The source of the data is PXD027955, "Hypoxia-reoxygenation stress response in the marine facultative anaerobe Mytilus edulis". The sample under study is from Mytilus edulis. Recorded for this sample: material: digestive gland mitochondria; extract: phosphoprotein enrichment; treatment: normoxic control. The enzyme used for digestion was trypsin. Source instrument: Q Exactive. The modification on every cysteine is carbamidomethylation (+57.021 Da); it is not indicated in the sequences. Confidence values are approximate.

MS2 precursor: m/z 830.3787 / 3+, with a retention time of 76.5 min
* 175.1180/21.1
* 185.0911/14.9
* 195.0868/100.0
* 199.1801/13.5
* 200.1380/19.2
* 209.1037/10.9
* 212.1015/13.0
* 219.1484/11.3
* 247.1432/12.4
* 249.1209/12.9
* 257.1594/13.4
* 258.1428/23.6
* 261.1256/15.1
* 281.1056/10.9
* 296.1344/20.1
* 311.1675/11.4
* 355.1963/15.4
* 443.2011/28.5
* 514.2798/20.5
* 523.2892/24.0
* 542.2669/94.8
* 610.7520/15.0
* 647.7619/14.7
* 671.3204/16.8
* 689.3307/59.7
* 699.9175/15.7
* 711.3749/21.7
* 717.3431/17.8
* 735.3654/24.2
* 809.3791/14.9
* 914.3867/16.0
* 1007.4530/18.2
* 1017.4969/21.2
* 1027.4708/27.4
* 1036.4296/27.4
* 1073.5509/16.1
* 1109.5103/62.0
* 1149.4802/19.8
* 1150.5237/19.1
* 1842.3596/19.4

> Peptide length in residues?
21 residues.

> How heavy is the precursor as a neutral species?
(m/z − 1.00728) × 3 = 2488.114 Da.

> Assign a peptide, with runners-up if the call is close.
HGTFVFGCENANKLDEM[Oxidation]TFQK [firm, 99%]

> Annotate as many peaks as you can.
195.0868 -> b2 | 219.1484 -> FV-28 internal | 247.1432 -> FV internal | 249.1209 -> TF internal | 257.1594 -> y2-18 | 258.1428 -> y2-17 | 296.1344 -> b3 | 443.2011 -> b4 | 523.2892 -> y4 | 542.2669 -> b5 | 610.7520 -> b11^2 | 671.3204 -> b6-18 | 689.3307 -> b6 | 735.3654 -> y6-64 | 914.3867 -> y7 | 1027.4708 -> y8 | 1149.4802 -> b10

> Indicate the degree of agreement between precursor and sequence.
With a calculated m/z of 830.3790, the error comes to -0.3 ppm.